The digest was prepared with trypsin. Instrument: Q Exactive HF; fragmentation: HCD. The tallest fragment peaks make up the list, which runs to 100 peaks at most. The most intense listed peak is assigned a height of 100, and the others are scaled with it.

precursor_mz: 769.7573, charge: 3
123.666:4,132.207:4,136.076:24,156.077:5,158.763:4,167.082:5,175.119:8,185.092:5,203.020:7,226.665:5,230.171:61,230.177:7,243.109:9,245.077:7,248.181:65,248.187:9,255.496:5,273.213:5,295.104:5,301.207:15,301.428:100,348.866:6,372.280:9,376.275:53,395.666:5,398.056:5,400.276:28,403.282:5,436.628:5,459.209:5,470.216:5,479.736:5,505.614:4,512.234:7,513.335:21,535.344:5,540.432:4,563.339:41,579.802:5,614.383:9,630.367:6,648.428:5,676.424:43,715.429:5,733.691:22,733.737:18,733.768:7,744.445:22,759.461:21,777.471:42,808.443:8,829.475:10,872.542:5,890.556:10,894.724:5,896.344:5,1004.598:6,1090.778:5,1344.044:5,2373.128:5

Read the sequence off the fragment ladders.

The precursor at m/z 769.7573, charge 3+, has a neutral mass of 2306.250 Da.

y series, reading in from the C-terminus, initial value water plus a proton (19.018):
y1 376.275: +357.257 = K(+229.16)
y2 513.335: +137.060 = H
y3 614.383: +101.048 = T
y4 715.429: +101.046 = T
y5 829.475: +114.046 = N
Intact peptide (MH+) less the final y ion: 1477.78 = an unread stretch

In the b series, reading runs from the N-terminus and begins at a proton (1.007):
b1 301.207: +300.200 = A with the terminal +229.16
b2 400.276: +99.069 = V
b3 563.339: +163.063 = Y
b4 676.424: +113.085 = L/I
b5 777.471: +101.047 = T
b6 890.556: +113.085 = L/I
b7 1004.598: +114.042 = N

Across the two ladders, b 1004.598 to the complement of y 829.475: 474.19 = an unread stretch

From these steps alone: [TMT6plex]-AVYLTLN(474.19 Da)NTTHK[TMT6plex]. Mass does not tell L from I, so L stands for either.

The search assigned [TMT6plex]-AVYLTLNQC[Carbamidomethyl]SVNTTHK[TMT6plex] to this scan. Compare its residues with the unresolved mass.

Gap 474.19 -> QC[Carbamidomethyl]SV (474.190)
Peptide mass: 2306.246 Da (calculated).

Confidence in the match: 0.99
Ion assignments: 376.28 y1, 513.34 y2, 614.38 y3, 715.43 y4, 829.48 y5, 301.21 b1, 400.28 b2, 563.34 b3, 676.42 b4, 777.47 b5, 890.56 b6, 1004.60 b7, 759.46 b5-H2O, 872.54 b6-H2O, 273.21 a1, 372.28 a2, 535.34 a3, 648.43 a4, 243.11 NQ internal, 136.08 imm(Y), 230.17 whole tag